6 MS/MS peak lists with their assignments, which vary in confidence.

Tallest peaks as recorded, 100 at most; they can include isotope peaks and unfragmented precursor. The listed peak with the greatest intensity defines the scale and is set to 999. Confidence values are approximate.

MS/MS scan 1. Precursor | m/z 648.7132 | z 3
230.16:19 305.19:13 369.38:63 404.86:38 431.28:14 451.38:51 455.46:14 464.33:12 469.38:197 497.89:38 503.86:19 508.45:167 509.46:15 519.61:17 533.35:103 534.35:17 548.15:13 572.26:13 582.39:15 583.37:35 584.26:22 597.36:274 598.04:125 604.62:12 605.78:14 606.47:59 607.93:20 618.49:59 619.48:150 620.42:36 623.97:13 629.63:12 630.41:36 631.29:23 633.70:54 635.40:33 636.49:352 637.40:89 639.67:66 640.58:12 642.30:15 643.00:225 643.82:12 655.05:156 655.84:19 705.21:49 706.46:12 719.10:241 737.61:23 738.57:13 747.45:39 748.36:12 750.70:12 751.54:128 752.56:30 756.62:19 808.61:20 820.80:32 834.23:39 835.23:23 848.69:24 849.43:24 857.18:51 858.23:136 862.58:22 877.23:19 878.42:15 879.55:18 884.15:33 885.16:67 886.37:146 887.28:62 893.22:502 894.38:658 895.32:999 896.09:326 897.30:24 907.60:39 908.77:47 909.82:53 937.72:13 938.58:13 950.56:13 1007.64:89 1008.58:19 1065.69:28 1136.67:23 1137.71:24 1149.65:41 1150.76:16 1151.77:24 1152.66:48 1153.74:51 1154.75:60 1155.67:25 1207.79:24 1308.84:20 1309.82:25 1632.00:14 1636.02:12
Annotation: 369.38 (b1++), 404.86 (b2++), 451.38 (y1), 469.38 (b3++), 497.89 (b4++), 508.45 (y2), 509.46 (y2 iso1), 533.35 (b5++), 597.36 (b6++), 618.49 (y3-H2O), 619.48 (y3-NH3), 620.42 (y3-NH3 iso1), 636.49 (y3), 637.40 (y3 iso1), 643.00 (precursor-H2O+++), 655.05 (b7++), 719.10 (b8++), 737.61 (b1), 738.57 (b1 iso1), 747.45 (b9++), 751.54 (y4), 752.56 (y4 iso1), 808.61 (b2), 862.58 (y5-NH3), 909.82 (a3), 1007.64 (y7), 1008.58 (y7 iso1), 1065.69 (b5), 1136.67 (y8), 1207.79 (y9), 1308.84 (b7)
Peptide call: (tmtpro)-K(tmtpro)AEGAQN(deam)QGK(tmtpro)
Assignment confidence: 98%
Mods: a TMTpro tag on the N-terminus, a TMTpro tag on K1, deamidation on N7 and a TMTpro tag on K10 | Share of listed intensity explained: 38% | Organism: Homo sapiens

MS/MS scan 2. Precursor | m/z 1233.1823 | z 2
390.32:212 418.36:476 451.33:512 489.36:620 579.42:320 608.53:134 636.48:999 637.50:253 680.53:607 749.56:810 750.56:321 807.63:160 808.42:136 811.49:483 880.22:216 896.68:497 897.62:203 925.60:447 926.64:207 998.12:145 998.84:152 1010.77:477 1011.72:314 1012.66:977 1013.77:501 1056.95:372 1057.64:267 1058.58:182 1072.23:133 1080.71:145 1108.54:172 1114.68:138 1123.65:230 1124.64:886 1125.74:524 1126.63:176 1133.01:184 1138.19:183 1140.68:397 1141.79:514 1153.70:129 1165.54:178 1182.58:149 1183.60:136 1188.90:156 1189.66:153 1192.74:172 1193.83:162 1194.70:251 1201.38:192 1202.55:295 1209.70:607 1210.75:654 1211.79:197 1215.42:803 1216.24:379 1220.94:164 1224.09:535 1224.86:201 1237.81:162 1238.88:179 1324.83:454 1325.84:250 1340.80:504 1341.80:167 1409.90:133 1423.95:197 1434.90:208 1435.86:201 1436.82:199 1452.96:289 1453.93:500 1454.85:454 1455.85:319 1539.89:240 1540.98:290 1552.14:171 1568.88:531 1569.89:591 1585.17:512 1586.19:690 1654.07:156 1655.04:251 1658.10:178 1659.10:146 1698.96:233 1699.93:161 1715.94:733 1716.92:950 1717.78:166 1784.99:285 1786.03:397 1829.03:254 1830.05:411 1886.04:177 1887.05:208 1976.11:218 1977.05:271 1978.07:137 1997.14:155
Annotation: 390.32 (a1), 418.36 (b1), 451.33 (y1), 489.36 (b2), 579.42 (y2), 608.53 (a3), 636.48 (b3), 637.50 (b3 iso1), 680.53 (y3), 749.56 (b4), 750.56 (b4 iso1), 811.49 (y4), 896.68 (b5), 897.62 (b5 iso1), 925.60 (y5), 926.64 (y5 iso1), 1010.77 (b6), 1011.72 (b6 iso1), 1012.66 (y6), 1013.77 (y6 iso1), 1123.65 (y7-NH3), 1124.64 (b7), 1125.74 (b7 iso1), 1140.68 (y7), 1224.09 (precursor-H2O++), 1237.81 (b8), 1324.83 (b9), 1325.84 (b9 iso1), 1340.80 (y9), 1341.80 (y9 iso1), 1434.90 (b10-H2O), 1452.96 (b10), 1454.85 (y10), 1455.85 (y10 iso1), 1539.89 (b11), 1568.88 (y11), 1569.89 (y11 iso1), 1654.07 (b12), 1698.96 (y12-NH3), 1699.93 (y12-NH3 iso1), 1715.94 (y12), 1716.92 (y12 iso1), 1784.99 (b13), 1829.03 (y13), 1886.04 (b14), 1887.05 (b14 iso1), 1976.11 (y14), 1977.05 (y14 iso1), 1997.14 (b15-NH3)
Peptide call: (tmtpro)-IAFIFNNLSQSNMTQK(tmtpro) at M+1
Assignment confidence: 90%
Lower-ranked matches: (tmtpro)-IAFIFNN(deam)LSQSNMTQK(tmtpro) 5%
A deamidated peptide is hard to tell from a heavier isotope of the unmodified one.
Mods: a TMTpro tag on the N-terminus and a TMTpro tag on K16 | Share of listed intensity explained: 60% | Organism: Homo sapiens

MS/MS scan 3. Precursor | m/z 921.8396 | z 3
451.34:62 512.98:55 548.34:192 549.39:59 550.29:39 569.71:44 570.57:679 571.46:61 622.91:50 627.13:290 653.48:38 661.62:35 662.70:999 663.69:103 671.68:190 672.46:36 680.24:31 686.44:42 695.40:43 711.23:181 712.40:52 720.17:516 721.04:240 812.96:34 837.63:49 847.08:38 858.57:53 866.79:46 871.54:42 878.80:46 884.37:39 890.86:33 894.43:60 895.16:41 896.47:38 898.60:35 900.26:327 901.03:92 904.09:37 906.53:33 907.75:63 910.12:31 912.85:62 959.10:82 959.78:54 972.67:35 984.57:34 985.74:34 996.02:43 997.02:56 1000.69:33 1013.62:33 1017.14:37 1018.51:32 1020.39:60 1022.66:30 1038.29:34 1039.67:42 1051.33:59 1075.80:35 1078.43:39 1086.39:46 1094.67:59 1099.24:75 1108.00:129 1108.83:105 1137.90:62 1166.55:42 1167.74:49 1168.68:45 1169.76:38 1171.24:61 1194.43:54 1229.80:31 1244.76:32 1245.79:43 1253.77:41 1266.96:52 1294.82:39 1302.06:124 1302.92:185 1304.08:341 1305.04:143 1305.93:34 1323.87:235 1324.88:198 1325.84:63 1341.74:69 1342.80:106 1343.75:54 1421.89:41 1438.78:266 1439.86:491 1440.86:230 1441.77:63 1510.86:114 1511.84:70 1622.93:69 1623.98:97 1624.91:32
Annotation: 570.57 (b5++), 622.91 (y10++), 627.13 (b6++), 662.70 (b7++), 671.68 (y11++), 720.17 (y12++), 1017.14 (b13++), 1018.51 (y8), 1244.76 (y10), 1323.87 (b7), 1324.88 (b7 iso1), 1341.74 (y11), 1438.78 (y12), 1622.93 (y14)
Peptide call: (tmtpro)-ASEK(tmtpro)DIAPPPEEC(cam)LQLLSR at M+2
Assignment confidence: 95%
Mods: a TMTpro tag on the N-terminus, a TMTpro tag on K4 and carbamidomethylation on C13 | Share of listed intensity explained: 36% | Organism: Homo sapiens

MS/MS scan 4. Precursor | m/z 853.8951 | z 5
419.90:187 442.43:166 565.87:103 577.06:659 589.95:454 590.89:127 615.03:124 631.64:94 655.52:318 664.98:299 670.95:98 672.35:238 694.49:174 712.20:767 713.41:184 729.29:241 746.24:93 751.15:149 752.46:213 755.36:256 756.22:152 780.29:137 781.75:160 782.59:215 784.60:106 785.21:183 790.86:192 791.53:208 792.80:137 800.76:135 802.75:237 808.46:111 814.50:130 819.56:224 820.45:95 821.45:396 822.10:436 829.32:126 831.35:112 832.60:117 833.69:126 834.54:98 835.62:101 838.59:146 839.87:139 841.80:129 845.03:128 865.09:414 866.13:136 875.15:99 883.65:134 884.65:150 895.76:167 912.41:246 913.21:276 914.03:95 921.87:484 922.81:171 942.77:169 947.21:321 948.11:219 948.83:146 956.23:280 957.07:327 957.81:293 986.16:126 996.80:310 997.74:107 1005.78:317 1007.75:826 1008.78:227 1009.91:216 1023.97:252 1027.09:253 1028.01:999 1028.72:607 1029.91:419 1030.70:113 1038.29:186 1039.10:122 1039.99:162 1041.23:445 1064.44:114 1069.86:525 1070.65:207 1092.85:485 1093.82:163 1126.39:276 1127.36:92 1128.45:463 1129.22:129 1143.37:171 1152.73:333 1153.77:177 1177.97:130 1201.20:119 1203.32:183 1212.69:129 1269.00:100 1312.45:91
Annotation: 419.90 (b2++), 577.06 (y5++), 589.95 (b5++), 655.52 (b6++), 712.20 (b7++), 819.56 (b10++), 821.45 (y7++ or b2-NH3), 838.59 (b2), 865.09 (y8++), 883.65 (y2), 921.87 (y9++), 956.23 (b13++), 957.07 (y10++), 1005.78 (b14++), 1007.75 (y11++), 1041.23 (b15++), 1069.86 (b16++), 1092.85 (y13++), 1126.39 (b17++), 1128.45 (y14++), 1152.73 (y5), 1153.77 (y5 iso1), 1177.97 (y15++), 1269.00 (b20++), 1312.45 (b21++)
Peptide call: (tmtpro)-TK(tmtpro)PQDMISAGGESVAGITAISGK(tmtpro)PGDK(tmtpro)K(tmtpro) at M+1
Assignment confidence: 95%
Mods: a TMTpro tag on the N-terminus, a TMTpro tag on K2, a TMTpro tag on K23, a TMTpro tag on K27 and a TMTpro tag on K28 | Share of listed intensity explained: 39% | Organism: Homo sapiens

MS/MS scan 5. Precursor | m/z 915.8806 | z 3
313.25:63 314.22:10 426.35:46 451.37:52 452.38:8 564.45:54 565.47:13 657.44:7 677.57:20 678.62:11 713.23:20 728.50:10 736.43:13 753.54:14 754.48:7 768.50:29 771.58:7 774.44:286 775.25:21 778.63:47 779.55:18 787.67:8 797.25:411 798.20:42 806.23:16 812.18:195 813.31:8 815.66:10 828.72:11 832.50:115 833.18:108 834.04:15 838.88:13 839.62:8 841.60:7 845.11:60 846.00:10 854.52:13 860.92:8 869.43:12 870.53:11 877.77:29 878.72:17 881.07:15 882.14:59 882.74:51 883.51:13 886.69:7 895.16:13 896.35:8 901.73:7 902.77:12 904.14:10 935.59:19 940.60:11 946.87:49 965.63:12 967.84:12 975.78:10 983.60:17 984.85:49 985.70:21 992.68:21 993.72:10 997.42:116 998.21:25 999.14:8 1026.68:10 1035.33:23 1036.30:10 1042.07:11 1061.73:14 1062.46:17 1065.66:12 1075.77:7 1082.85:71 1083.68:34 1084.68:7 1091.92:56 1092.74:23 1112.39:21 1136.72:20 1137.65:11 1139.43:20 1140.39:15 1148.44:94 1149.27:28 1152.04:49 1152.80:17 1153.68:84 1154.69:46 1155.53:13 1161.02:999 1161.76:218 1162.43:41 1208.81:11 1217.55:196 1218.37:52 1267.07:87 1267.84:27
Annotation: 313.25 (b3), 426.35 (b4), 451.37 (y1), 452.38 (y1 iso1), 564.45 (y2), 565.47 (y2 iso1), 774.44 (y16+++), 778.63 (y4), 779.55 (y4 iso1), 797.25 (y9++), 812.18 (y17+++), 832.50 (y10++), 882.14 (y11++), 946.87 (y12++), 984.85 (b16++), 992.68 (y6), 993.72 (y6 iso1), 997.42 (y13++), 1035.33 (b17++), 1091.92 (b18++), 1112.39 (y15++), 1148.44 (b19++), 1153.68 (b11), 1154.69 (b11 iso1), 1161.02 (y16++), 1217.55 (y17++), 1267.07 (y18++)
Peptide call: NVVLPTETEVAPAK(tmtpro)DVTLLK(tmtpro)
Assignment confidence: 99%
Mods: a TMTpro tag on K14 and a TMTpro tag on K20 | Share of listed intensity explained: 67% | Organism: Homo sapiens

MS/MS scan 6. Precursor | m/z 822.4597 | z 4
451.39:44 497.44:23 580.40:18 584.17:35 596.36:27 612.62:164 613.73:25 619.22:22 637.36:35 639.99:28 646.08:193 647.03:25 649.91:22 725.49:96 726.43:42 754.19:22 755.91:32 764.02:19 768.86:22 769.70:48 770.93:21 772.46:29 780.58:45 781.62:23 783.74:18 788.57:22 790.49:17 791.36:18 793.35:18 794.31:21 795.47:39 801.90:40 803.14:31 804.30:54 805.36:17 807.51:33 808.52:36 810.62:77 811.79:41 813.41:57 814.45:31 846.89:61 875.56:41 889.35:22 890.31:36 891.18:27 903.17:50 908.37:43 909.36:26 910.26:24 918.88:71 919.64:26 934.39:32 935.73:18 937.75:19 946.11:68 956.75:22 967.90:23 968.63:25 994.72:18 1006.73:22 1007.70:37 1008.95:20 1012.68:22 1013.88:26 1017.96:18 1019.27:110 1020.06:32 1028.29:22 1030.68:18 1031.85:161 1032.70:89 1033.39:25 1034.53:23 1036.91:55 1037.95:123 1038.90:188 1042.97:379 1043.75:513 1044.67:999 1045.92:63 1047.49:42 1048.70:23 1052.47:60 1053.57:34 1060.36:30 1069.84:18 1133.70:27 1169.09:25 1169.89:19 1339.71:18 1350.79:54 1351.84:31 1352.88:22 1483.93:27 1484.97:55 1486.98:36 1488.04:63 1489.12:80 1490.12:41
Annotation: 451.39 (y1), 612.62 (y6++), 646.08 (y12+++), 725.49 (y8++), 1012.68 (y3), 1031.85 (b16++)
Peptide call: (tmtpro)-N(deam)SLESISSIDRELSPEGPGK(tmtpro)EK(tmtpro) at M+1
Assignment confidence: 80%
Lower-ranked matches: (tmtpro)-NSLESISSIDRELSPEGPGK(tmtpro)EK(tmtpro) at M+2 10%
A deamidated peptide is hard to tell from a heavier isotope of the unmodified one.
Organism: Homo sapiens

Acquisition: Sample from Homo sapiens. Conditions of this sample: strain: HEK293A; material: cells; extract: streptavidin pulldown of biotinylated proteins; multiplexed conditions: Galphaq(Q209L)-TurboID, Galphaq(wild type)-TurboID, TurboID-CaaX control. The protease here was trypsin. Tandem mass spectra were obtained on Orbitrap Fusion by means of CID fragmentation. Fragment masses are of low resolution, good to about 0.5 m/z.